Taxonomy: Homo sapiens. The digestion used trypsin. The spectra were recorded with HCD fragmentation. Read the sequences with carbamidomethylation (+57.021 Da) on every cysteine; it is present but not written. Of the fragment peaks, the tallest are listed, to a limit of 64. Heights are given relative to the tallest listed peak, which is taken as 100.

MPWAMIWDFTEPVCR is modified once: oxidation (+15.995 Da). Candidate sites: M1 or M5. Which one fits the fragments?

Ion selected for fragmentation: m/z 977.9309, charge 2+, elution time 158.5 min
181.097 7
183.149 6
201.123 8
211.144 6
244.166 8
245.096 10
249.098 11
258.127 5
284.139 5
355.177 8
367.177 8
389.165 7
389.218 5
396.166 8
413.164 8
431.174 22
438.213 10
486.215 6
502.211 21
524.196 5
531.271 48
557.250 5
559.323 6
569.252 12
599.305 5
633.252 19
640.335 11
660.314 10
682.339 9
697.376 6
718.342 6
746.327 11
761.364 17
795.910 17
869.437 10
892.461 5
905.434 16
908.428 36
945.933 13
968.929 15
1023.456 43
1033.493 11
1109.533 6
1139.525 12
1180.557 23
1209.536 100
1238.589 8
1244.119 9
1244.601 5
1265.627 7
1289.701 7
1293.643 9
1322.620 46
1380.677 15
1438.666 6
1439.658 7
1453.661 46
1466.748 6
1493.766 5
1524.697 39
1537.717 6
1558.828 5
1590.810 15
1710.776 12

Ion evidence (b3 at 431.174, y11 at 1453.661 and y12 at 1524.697) fits M1, not M5. Modified at M1: M[Oxidation]PWAMIWDFTEPVCR.

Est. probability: 99%
Marked peaks: y4 = 531.271 | y5 = 660.314 | y6 = 761.364 | y7 = 908.428 | y8 = 1023.456 | y9 = 1209.536 | y10 = 1322.620 | y11 = 1453.661 | y12 = 1524.697 | y13 = 1710.776 | b2 = 245.096 | b3 = 431.174 | b4 = 502.211 | b5 = 633.252 | b2-64 = 181.097 | b3-64 = 367.177 | b3-18 = 413.164 | b4-64 = 438.213 | b5-64 = 569.252 | b6-64 = 682.339 | parent-64^2 = 945.933 | parent-18^2 = 968.929 | internal PW = 284.139 | internal PWA = 355.177 | internal WAM = 389.165 | internal PWAM = 486.215 | internal PWAMI = 599.305